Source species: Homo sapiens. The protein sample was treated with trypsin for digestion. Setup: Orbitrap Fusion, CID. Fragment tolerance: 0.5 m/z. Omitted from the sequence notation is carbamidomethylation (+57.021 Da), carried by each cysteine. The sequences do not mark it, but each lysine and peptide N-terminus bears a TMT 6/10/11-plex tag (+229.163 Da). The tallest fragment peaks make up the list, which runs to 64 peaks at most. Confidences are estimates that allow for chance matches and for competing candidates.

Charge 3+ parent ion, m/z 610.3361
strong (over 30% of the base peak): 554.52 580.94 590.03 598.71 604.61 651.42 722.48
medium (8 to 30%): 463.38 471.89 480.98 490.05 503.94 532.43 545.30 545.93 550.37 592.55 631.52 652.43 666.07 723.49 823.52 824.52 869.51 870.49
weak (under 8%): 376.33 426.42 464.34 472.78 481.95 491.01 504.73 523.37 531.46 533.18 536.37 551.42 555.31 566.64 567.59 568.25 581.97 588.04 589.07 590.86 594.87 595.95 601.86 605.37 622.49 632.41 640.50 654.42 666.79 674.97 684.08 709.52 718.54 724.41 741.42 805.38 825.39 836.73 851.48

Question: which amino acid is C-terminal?
The residue is lysine (K).

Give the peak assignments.
- y1 +K, 376.33
- y2 +S, 463.38
- y3 +S, 550.37
- y4 +T, 651.42
- y5 +A, 722.48
- y6 +T, 823.52
- y7^2 +H, 480.98
- b4, 654.42
- b5 +S, 741.42
- b6 +Q, 869.51
- b7^2 +H, 503.94
- b8^2 +T, 554.52
- b9^2 +A, 590.03
- y3-18, 532.43
- y7-18^2, 471.89
- b3-18, 523.37
- b9-18^2, 580.94
- b10-18^2, 631.52
- precursor-18^3, 604.61
- y2 isotope, 464.34
- y3 isotope, 551.42
- y4 isotope, 652.43
- y5 isotope, 723.49
- y6 isotope, 824.52
- b6 isotope, 870.49

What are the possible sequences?
* SHSLSQHTATSSK (0.99)

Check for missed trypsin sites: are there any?
The peptide contains none.